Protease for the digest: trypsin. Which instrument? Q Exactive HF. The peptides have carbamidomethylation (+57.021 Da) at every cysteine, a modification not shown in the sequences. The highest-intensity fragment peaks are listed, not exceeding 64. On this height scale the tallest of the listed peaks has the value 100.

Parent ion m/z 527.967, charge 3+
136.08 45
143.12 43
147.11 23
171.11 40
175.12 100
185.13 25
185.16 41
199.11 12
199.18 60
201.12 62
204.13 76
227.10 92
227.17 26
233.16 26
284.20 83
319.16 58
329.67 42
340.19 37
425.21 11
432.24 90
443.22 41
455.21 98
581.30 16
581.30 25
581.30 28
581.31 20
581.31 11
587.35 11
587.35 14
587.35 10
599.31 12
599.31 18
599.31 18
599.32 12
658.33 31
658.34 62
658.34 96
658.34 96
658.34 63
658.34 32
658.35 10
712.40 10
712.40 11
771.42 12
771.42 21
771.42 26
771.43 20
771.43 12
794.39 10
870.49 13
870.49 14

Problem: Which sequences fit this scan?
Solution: {"TGAAAAVGLVLPELN[+0.9840]GK": 0.99}

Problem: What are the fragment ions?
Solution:
* 147.11 = y1 +K
* 204.13 = y2 +G
* 319.16 = y3 +N[+0.9840]
* 432.24 = y4 +L
* 658.34 = y6 +PE
* 329.67 = y6++
* 771.43 = y7 +L
* 870.49 = y8 +V
* 443.22 = b6
* 599.31 = b8 +VG
* 712.40 = b9 +L
* 425.21 = b6-H2O
* 581.30 = b8-H2O
* 340.19 = int. LPE
* 455.21 = int. PELN[+0.9840]

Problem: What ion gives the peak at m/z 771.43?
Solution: The annotation at m/z 771.43 is y7, which stands for the last 7 residues (LPELNGK), charge 1+.

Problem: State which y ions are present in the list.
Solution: y1, y2, y3, y4, y6, y7 and y8.